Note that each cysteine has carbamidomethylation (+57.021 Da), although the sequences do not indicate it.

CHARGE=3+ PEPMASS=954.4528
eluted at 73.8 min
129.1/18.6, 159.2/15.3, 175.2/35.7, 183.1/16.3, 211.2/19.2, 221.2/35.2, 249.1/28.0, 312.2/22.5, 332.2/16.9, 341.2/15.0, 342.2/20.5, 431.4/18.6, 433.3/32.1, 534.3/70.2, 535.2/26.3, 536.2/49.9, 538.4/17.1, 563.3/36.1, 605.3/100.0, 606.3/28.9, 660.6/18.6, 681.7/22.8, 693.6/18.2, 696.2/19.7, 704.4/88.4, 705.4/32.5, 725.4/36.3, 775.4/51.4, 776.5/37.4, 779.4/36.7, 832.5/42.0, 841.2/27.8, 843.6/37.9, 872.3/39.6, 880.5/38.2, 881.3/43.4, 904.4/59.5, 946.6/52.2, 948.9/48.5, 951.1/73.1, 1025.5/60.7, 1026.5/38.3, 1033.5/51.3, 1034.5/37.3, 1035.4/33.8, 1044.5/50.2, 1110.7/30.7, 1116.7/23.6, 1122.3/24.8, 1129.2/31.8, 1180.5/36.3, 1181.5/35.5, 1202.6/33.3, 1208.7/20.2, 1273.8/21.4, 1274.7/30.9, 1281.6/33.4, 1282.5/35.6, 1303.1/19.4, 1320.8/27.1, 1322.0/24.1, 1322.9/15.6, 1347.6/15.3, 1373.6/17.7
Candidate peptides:
1) LDSEASAHTLPEDTLTFEEAVATNSGR | 99%
Modified residues: none; Precursor error: +0.1 ppm; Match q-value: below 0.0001; Order not shown by the fragments: L1-S3, E4-L10, P11-L15, N24-G26
Identified fragments:
| m/z | ion |
|---|---|
| 175.2 | y1 |
| 433.3 | y4 |
| 534.3 | y5 |
| 605.3 | y6 |
| 704.4 | y7 |
| 775.4 | y8 |
| 904.4 | y9 |
| 1033.5 | y10 |
| 1180.5 | y11 |
| 1281.6 | y12 |
| 1273.8 | y24^2+ |
| 1025.5 | b10 |
| 841.2 | b16^2+ |
| 1044.5 | b19^2+ |
| 1129.2 | b21^2+ |
| 211.2 | b2-H2O |
| 832.5 | b16-H2O^2+ |
| 535.2 | y5 13C |
| 606.3 | y6 13C |
| 705.4 | y7 13C |
| 1026.5 | b10 13C |
| 1034.5 | y10 13C |

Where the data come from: Species sampled: Mus musculus. Digested with trypsin. The spectra come from Orbitrap Fusion Lumos, and fragmentation was by HCD. Fragment m/z values are accurate only to about 0.5.